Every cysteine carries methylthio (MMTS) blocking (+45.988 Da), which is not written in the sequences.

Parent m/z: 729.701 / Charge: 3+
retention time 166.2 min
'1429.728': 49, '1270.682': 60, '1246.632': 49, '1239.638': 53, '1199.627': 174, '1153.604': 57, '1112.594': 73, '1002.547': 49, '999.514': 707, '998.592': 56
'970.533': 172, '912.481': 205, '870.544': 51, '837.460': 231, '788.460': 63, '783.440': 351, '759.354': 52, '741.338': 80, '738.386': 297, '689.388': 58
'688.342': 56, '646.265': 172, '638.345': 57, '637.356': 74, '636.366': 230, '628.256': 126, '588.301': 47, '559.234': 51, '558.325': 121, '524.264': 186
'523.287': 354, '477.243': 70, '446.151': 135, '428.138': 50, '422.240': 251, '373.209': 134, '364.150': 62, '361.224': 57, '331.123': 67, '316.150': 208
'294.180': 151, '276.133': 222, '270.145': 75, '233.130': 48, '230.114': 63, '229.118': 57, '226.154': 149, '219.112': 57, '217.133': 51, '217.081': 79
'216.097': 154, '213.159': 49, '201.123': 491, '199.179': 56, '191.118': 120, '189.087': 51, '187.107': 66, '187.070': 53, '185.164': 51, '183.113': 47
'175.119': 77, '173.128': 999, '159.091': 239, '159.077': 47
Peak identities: 294.180 [y2] | 183.113 [y3++] | 422.240 [y4] | 523.287 [y5] | 636.366 [y6] | 783.440 [y7] | 912.481 [y8] | 999.514 [y9] | 1112.594 [y10] | 1199.627 [y11] | 201.123 [b2] | 316.150 [b3] | 646.265 [b7] | 759.354 [b8] | 628.256 [b7-H2O] | 741.338 [b8-H2O] | 173.128 [a2] | 159.077 [internal-SA] | 187.070 [internal-AD] | 189.087 [internal-SE-CO] | 191.118 [internal-AF-CO] | 216.097 [internal-SGA] | 217.081 [internal-SE] | 219.112 [internal-AF] | 229.118 [internal-ID] | 230.114 [internal-SAA] | 276.133 [internal-GAF] | 331.123 [internal-DSGA] | 364.150 [internal-SEF]
Peptide call: SIDSGADISAASISEFLTGAFK
Match confidence: 99%
Elemental formula: C96H151N23O35
Monoisotopic mass: 2186.0743 Da
Intensity explained: 64%
Bond coverage: 14 of 21
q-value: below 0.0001
Species: Saccharomyces cerevisiae
Neutral mass: 2186.081 Da

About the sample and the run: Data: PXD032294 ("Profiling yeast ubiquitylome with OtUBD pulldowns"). Sample organism: Saccharomyces cerevisiae. Experimental condition: material: whole cell lysate, affinity pulldown eluate; medium: YPD; time: mid-exponential phase. Digestion: trypsin. Spectra from Q Exactive.